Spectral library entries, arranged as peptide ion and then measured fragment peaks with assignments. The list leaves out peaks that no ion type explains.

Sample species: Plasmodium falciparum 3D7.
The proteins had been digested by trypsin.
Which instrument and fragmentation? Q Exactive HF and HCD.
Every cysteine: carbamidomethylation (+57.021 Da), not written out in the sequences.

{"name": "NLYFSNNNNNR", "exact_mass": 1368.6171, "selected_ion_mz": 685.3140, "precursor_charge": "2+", "mass": [200.139, 136.076, 832.366, 979.432, 1142.497, 228.134, 391.197, 120.081, 175.119, 745.328, 283.143, 815.335, 962.407, 631.285, 517.244, 403.204, 112.086, 289.160, 373.185, 158.093, 728.303, 311.139, 374.170, 272.132], "I": [1000, 893, 545, 529, 419, 360, 268, 226, 176, 139, 136, 115, 98, 71, 70, 64, 59, 58, 56, 55, 44, 44, 35, 34], "ion": ["a2", "immonium Y", "y7", "y8", "y9", "b2", "b3", "immonium F", "y1", "y6", "int YF-28", "y7-17", "y8-17", "y5", "y4", "y3", "immonium R-17", "y2", "b3-18", "y1-17", "y6-17", "int YF", "b3-17", "y2-17"]}
Match confidence: 99%

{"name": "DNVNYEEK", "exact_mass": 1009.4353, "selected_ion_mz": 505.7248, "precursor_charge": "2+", "mass": [230.077, 88.040, 129.102, 147.113, 84.081, 258.145, 682.305, 72.081, 276.155, 568.260, 130.086, 136.076, 202.082, 387.188, 213.050, 781.372, 212.067, 665.276, 405.198, 102.055, 407.155, 87.055, 84.045, 422.155], "I": [1000, 724, 555, 540, 518, 410, 400, 398, 363, 322, 297, 275, 247, 244, 226, 181, 180, 174, 144, 142, 122, 106, 95, 90], "ion": ["b2", "a1", "y1-18", "y1", "immonium K-17", "y2-18", "y5", "immonium V", "y2", "y4", "y1-17", "immonium Y", "a2", "y3-18", "b2-17", "y6", "b2-18", "y5-17", "y3", "immonium E", "int NYE", "immonium N", "immonium E-18", "int YEE"]}
Match confidence: 99%

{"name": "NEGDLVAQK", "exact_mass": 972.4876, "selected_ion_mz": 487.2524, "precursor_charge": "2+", "mass": [86.097, 84.081, 129.102, 346.208, 102.055, 147.113, 88.040, 72.081, 87.056, 84.045, 216.099, 130.087, 275.172, 258.145, 445.276, 244.093, 226.082, 286.139, 730.410, 101.071, 257.160, 101.108, 558.358], "I": [1000, 633, 602, 389, 363, 333, 243, 242, 240, 224, 196, 179, 160, 141, 125, 103, 97, 83, 83, 77, 70, 67, 65], "ion": ["immonium L/I", "immonium K-17", "y1-18", "y3", "immonium E", "y1", "immonium D", "immonium V", "a1", "immonium E-18", "a2", "y1-17", "y2", "y2-17", "y4", "b2", "b2-18", "int GDL", "y7", "immonium Q", "y2-18", "immonium K", "y5"]}
Match confidence: 99%

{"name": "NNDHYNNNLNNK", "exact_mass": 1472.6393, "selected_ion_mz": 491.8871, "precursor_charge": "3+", "mass": [129.103, 110.072, 375.200, 261.156, 147.113, 136.076, 488.284, 244.129, 212.066, 358.172, 130.086, 253.092, 229.093, 644.243, 627.215, 481.177, 464.151, 602.323, 741.261, 855.296, 228.135, 758.281, 225.098, 872.324, 585.298, 416.159, 230.076], "I": [1000, 680, 538, 413, 388, 375, 327, 280, 208, 204, 204, 191, 176, 122, 103, 98, 93, 93, 85, 82, 78, 75, 69, 66, 59, 57, 55], "ion": ["y1-18", "immonium H", "y3", "y2", "y1", "immonium Y", "y4", "y2-17", "b2-17", "y3-17", "y1-17", "int DH", "b2", "b5", "b5-17", "b4", "b4-17", "y5", "b6-17", "b7-17", "int NL", "b6", "int DH-28", "b7", "y5-17", "int DHY", "int ND"]}
Match confidence: 99%